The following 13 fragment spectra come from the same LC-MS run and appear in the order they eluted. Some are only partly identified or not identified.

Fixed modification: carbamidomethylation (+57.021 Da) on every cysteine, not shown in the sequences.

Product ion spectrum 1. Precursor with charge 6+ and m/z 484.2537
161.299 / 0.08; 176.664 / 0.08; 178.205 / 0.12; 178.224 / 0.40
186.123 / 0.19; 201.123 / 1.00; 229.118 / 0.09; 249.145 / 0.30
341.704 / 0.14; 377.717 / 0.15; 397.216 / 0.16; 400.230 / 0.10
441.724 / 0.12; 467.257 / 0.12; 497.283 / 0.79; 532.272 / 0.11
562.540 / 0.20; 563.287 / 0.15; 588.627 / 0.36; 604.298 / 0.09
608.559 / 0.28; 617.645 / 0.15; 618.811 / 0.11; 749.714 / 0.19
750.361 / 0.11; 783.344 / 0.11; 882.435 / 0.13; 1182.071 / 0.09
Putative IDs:
- DILK(gg)PSPGKSPGTRPEDEAEGKPPQR | speculative
- DILKPSPGK(gg)SPGTRPEDEAEGKPPQR | speculative
What each peak is for the leading candidate: 186.123 = internal GK; 201.123 = a(2); 229.118 = b(2); 249.145 = y(4)²⁺; 341.704 = y(6)²⁺; 397.216 = y(7)-H2O²⁺; 400.230 = y(3); 497.283 = y(4); 588.627 = y(16)³⁺; 882.435 = y(16)²⁺

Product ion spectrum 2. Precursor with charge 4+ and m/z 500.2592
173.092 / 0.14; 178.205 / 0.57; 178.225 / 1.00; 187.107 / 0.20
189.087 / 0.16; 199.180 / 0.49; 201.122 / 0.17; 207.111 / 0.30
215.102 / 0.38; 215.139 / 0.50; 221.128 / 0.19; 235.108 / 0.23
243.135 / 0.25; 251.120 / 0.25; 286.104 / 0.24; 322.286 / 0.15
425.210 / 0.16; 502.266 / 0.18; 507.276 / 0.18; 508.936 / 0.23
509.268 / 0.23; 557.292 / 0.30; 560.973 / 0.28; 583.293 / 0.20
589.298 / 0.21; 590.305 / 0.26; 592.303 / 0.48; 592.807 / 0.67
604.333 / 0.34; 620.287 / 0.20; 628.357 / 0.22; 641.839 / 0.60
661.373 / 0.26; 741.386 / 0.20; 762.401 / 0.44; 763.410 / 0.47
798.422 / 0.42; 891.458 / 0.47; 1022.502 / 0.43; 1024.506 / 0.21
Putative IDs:
- VDSTAK(gg)VAEIEHAEKEK | good
Modified residues: a diglycine remnant of ubiquitin on K6
Share of listed intensity explained: 31%
Taxon: Homo sapiens
What each peak is: 187.107 = a(2); 215.102 = b(2); 508.936 = y(12)³⁺; 509.268 = y(12)³⁺ 13C; 583.293 = y(10)-H2O²⁺; 592.303 = y(10)²⁺; 592.807 = y(10)²⁺ 13C; 604.333 = y(5); 641.839 = y(11)²⁺; 741.386 = y(6); 798.422 = y(13)²⁺

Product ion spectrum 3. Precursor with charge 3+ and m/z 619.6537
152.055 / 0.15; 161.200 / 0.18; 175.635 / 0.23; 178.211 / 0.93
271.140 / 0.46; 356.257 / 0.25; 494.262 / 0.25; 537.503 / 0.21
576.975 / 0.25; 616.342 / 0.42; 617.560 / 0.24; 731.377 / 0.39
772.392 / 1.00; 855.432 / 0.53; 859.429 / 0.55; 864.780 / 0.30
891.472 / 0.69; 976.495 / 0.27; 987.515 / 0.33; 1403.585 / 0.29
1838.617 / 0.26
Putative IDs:
- AK(gg)EADQLKQDLQEAR | good
Modified residues: a diglycine remnant of ubiquitin on K2
Share of listed intensity explained: 36%
Taxon: Homo sapiens
What each peak is: 494.262 = y(8)²⁺; 616.342 = y(5); 731.377 = y(6); 772.392 = y(13)²⁺; 859.429 = y(7); 987.515 = y(8)

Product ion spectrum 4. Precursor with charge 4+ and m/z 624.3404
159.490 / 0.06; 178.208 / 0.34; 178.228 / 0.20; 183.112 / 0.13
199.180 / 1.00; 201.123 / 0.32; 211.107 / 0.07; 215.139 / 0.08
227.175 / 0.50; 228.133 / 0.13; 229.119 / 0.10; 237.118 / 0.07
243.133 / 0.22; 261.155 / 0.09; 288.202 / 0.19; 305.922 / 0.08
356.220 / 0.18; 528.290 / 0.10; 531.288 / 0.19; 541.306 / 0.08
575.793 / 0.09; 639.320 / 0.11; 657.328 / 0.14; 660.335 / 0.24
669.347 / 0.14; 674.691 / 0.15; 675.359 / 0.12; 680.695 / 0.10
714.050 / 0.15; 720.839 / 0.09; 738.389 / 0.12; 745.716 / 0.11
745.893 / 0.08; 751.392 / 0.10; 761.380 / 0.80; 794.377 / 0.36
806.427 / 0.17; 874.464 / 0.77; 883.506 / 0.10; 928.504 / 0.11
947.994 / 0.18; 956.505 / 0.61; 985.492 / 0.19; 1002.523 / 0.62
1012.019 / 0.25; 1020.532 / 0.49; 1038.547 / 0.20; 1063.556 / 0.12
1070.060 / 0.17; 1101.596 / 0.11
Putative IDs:
- LLEVQGSRPGK(gg)NVQLTENEIR | firm
Modified residues: a diglycine remnant of ubiquitin on K11
Share of listed intensity explained: 71%
Taxon: Homo sapiens
What each peak is: 199.180 = a(2); 201.123 = internal EV-CO; 211.107 = internal EV-H2O; 215.139 = internal LT; 227.175 = b(2); 228.133 = internal VQ; 229.119 = internal EV; 243.133 = internal LE; 288.202 = y(2); 356.220 = b(3); 531.288 = y(4); 660.335 = y(5); 680.695 = y(17)³⁺; 738.389 = b(13)-NH3²⁺; 761.380 = y(6); 806.427 = y(13)²⁺; 874.464 = y(7); 883.506 = b(8); 947.994 = y(16)-NH3²⁺; 956.505 = y(16)²⁺; 985.492 = y(8)-NH3; 1002.523 = y(8); 1012.019 = y(17)-NH3²⁺; 1020.532 = y(17)²⁺; 1070.060 = y(18)²⁺; 1101.596 = y(9)

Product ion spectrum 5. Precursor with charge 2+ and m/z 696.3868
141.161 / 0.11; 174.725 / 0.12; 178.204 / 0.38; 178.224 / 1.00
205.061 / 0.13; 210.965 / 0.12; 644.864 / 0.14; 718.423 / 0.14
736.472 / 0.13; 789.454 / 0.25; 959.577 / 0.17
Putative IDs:
- IGDFGLATVK(gg)TR | good
Modified residues: a diglycine remnant of ubiquitin on K10
Share of listed intensity explained: 21%
Taxon: Homo sapiens
What each peak is: 718.423 = y(5); 789.454 = y(6); 959.577 = y(8)

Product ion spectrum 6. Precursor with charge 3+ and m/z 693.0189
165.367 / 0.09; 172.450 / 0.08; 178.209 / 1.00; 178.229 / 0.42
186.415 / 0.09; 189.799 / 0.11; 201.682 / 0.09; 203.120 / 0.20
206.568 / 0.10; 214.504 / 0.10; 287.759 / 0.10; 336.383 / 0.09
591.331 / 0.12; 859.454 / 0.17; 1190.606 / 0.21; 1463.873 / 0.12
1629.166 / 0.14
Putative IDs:
- VMETQAQVDELK(gg)GIM(ox)VR | tentative
What each peak is: 203.120 = a(2); 591.331 = y(5); 859.454 = y(14)²⁺; 1190.606 = y(9)

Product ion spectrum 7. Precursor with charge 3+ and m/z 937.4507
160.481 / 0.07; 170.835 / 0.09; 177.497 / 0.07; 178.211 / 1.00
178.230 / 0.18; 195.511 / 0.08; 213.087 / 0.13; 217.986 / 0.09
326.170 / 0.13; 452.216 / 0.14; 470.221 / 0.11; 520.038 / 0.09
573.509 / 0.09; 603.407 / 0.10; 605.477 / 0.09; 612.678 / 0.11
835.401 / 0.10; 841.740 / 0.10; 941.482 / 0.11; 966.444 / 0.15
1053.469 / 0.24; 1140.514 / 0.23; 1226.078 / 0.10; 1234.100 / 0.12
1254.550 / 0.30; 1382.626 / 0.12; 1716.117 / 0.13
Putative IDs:
- ETLSGLAK(gg)NATDLQNSSMSEEELTK | good
Modified residues: a diglycine remnant of ubiquitin on K8
Share of listed intensity explained: 38%
Taxon: Homo sapiens
What each peak is: 213.087 = b(2)-H2O; 326.170 = b(3)-H2O; 470.221 = b(5)-H2O; 835.401 = y(7); 966.444 = y(8); 1053.469 = y(9); 1140.514 = y(10); 1234.100 = y(22)²⁺; 1254.550 = y(11); 1382.626 = y(12)

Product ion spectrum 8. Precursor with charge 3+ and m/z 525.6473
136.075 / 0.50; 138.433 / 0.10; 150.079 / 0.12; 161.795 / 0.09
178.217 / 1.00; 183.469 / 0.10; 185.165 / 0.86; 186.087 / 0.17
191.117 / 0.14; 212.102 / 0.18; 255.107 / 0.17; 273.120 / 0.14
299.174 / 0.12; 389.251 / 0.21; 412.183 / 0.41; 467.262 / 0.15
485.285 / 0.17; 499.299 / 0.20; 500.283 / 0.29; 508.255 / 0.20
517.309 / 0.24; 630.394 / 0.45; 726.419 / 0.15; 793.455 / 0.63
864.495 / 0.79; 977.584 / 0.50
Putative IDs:
- LVGQSIIAYLQK(gg)K | good
- LVGQSIIAYLQKK(gg) | speculative
Modified residues: a diglycine remnant of ubiquitin on K12
Share of listed intensity explained: 66%
Taxon: Homo sapiens
What each peak is for the leading candidate: 136.075 = Imm-Y; 185.165 = a(2); 186.087 = internal GQ; 255.107 = internal GQS-H2O; 273.120 = internal GQS; 389.251 = y(2); 467.262 = b(5)-H2O; 499.299 = y(3)-H2O; 500.283 = y(3)-NH3; 517.309 = y(3); 630.394 = y(4); 793.455 = y(5); 864.495 = y(6); 977.584 = y(7)

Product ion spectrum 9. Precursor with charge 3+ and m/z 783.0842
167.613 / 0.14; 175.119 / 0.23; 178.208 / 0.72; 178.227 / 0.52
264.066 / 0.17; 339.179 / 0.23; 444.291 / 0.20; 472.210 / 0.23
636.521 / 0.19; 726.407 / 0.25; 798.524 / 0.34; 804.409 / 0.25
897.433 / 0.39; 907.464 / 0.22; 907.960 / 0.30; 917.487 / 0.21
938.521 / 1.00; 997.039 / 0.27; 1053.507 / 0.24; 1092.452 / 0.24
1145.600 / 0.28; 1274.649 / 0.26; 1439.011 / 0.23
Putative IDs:
- K(gg)NDPQSITADDLHQLLVVAR | good
Modified residues: a diglycine remnant of ubiquitin on K1
Share of listed intensity explained: 37%
Taxon: Homo sapiens
What each peak is: 175.119 = y(1); 339.179 = b(2)-H2O; 444.291 = y(4); 472.210 = b(3); 798.524 = y(7); 897.433 = b(7); 938.521 = y(17)²⁺

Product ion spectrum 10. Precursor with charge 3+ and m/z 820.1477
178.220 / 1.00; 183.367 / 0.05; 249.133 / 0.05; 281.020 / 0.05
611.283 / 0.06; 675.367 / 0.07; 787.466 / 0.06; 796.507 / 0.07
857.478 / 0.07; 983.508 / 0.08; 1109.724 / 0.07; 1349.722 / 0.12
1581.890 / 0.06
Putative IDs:
- RVVITGIGLVTPLGVGTHLVWDR | tentative
What each peak is: 675.367 = y(12)²⁺; 796.507 = b(8); 983.508 = y(8); 1109.724 = b(11); 1349.722 = y(12)

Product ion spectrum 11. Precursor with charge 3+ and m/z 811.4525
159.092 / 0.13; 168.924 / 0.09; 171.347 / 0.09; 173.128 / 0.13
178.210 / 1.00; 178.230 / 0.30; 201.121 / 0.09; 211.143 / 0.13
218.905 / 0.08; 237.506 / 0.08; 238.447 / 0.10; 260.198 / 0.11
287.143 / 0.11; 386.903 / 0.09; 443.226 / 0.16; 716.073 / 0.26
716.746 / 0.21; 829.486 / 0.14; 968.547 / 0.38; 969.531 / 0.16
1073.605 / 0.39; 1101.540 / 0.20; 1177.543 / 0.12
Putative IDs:
- (ac)-MLPLSLLK(gg)TAQNHPMLVELK | tentative
What each peak is: 260.198 = y(2); 287.143 = b(2); 716.073 = y(18)³⁺; 829.486 = y(7); 968.547 = y(16)²⁺; 1073.605 = y(18)²⁺

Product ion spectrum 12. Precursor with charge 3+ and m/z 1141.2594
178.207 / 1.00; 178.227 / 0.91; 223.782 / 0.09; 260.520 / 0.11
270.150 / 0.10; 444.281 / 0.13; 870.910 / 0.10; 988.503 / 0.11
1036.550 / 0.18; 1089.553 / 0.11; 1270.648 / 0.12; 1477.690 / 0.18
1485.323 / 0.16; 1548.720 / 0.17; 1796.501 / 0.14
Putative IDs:
- LPEDPLLSGLLDSPALK(gg)ACLDTAVENMPSLK | tentative
What each peak is: 444.281 = y(4); 988.503 = y(9); 1089.553 = y(10); 1477.690 = y(13); 1548.720 = y(14)

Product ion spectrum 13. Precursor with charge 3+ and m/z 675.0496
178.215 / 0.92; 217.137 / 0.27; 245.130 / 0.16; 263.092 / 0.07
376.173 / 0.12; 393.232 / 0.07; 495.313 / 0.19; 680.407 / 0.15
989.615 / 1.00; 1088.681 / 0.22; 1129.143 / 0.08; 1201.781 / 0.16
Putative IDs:
- MLMMMALLVPLVYTIKR | good
Modified residues: none
Share of listed intensity explained: 66%
Taxon: Homo sapiens
What each peak is: 217.137 = a(2); 245.130 = b(2); 376.173 = b(3); 495.313 = y(8)²⁺; 680.407 = y(5); 989.615 = y(8); 1088.681 = y(9); 1201.781 = y(10)

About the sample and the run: Biological source: Homo sapiens. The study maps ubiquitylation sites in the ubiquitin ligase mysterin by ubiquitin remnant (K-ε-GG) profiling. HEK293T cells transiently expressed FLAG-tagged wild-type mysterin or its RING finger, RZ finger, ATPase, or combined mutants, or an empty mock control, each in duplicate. Recorded for this sample: strain: HEK293T; material: cells; genotype: mysterin RING finger and RZ finger mutant (H4014N/H4509A) overexpression; extract: K-ε-GG ubiquitin remnant peptide enrichment. Proteolytic enzyme: trypsin. Spectra from Orbitrap Fusion Lumos, fragmentation method HCD.